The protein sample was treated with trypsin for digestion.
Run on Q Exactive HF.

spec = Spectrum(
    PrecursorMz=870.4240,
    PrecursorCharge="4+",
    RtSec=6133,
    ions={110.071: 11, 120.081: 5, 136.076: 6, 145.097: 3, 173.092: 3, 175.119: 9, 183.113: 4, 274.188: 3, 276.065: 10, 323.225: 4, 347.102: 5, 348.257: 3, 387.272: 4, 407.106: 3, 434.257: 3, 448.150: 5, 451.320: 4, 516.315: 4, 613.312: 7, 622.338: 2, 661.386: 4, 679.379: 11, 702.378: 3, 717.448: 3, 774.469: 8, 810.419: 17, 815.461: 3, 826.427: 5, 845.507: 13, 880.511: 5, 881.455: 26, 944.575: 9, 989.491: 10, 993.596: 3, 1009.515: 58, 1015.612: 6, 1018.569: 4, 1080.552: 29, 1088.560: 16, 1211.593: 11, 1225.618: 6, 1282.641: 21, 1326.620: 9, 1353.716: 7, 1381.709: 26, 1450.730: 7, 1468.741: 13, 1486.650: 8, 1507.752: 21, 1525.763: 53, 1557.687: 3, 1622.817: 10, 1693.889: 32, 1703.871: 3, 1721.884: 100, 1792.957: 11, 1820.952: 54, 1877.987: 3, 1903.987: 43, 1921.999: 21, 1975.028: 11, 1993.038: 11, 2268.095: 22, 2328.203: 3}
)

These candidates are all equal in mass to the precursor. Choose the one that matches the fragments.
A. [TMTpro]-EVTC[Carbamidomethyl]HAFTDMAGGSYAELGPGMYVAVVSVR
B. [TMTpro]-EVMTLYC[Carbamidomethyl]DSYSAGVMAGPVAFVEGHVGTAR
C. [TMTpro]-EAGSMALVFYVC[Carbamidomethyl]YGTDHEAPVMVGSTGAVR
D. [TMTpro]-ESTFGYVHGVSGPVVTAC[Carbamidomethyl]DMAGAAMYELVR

The answer is D. Matched b and y ions per candidate: 3 for A, 3 for B, 4 for C and 30 for D.

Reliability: 99%
Annotated peaks: 110.071 is Imm-H; 120.081 is Imm-F; 136.076 is Imm-Y; 145.097 is int TA-CO; 173.092 is int TA; 175.119 is y1; 274.188 is y2; 276.065 is int C[Carbamidomethyl]D; 347.102 is int AC[Carbamidomethyl]D; 387.272 is y3; 407.106 is int C[Carbamidomethyl]DM; 434.257 is b1; 448.150 is int TAC[Carbamidomethyl]D; 516.315 is y4; 613.312 is b8++; 622.338 is b3; 679.379 is y5; 810.419 is y6; 826.427 is b5; 881.455 is y7; 989.491 is b6; 1009.515 is y9; 1080.552 is y10; 1088.560 is b7; 1211.593 is y11; 1225.618 is b8; 1282.641 is b9; 1326.620 is y12; 1353.716 is a10; 1381.709 is b10; 1450.730 is b11-H2O; 1468.741 is b11; 1486.650 is y13; 1507.752 is b12-H2O; 1525.763 is b12; 1557.687 is y14; 1622.817 is b13; 1693.889 is a14; 1703.871 is b14-H2O; 1721.884 is b14; 1792.957 is a15; 1820.952 is b15; 1903.987 is b16-H2O; 1921.999 is b16; 1975.028 is b17-H2O; 1993.038 is b17; 2268.095 is b19